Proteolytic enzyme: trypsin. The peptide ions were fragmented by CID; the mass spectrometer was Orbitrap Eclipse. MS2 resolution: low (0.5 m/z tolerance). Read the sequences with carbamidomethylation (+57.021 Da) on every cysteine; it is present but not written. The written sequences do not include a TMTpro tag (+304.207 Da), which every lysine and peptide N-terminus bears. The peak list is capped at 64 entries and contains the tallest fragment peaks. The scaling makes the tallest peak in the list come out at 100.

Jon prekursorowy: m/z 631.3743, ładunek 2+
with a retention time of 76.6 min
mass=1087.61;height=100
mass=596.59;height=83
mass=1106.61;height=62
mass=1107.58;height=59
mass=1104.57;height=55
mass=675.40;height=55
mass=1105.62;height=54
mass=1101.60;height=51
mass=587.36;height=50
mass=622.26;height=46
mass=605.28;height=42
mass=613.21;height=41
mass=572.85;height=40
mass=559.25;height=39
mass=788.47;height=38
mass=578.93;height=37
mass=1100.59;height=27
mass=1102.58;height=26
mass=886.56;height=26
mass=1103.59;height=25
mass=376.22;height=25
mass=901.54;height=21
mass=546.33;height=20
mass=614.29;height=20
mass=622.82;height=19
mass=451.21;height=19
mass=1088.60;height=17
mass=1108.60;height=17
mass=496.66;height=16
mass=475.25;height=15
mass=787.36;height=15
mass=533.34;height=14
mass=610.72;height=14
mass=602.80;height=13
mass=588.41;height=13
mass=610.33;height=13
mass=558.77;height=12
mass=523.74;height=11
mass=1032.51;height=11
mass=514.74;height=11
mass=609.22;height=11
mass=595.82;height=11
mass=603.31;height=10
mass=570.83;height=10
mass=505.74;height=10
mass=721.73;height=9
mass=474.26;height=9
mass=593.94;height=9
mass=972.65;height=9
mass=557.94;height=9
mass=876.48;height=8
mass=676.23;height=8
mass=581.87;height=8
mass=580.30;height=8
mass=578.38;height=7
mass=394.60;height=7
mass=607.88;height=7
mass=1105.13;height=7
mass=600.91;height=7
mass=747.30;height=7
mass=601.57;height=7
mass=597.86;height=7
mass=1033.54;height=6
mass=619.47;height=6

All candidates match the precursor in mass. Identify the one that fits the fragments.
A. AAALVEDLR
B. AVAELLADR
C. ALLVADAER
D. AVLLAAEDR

The answer is B, AVAELLADR.

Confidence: confident, 99%
Labelled peaks: b_1+ at 376.22 | y_4+ at 474.26 | b_2+ at 475.25 | b_3+ at 546.33 | y_5+ at 587.36 | y_5+ isotope at 588.41 | parent-H2O++ at 622.26 | b_4+ at 675.40 | b_4+ isotope at 676.23 | y_7+ at 787.36 | b_5+ at 788.47 | y_8+ at 886.56 | b_6+ at 901.54 | b_7+ at 972.65 | b_8+ at 1087.61 | b_8+ isotope at 1088.60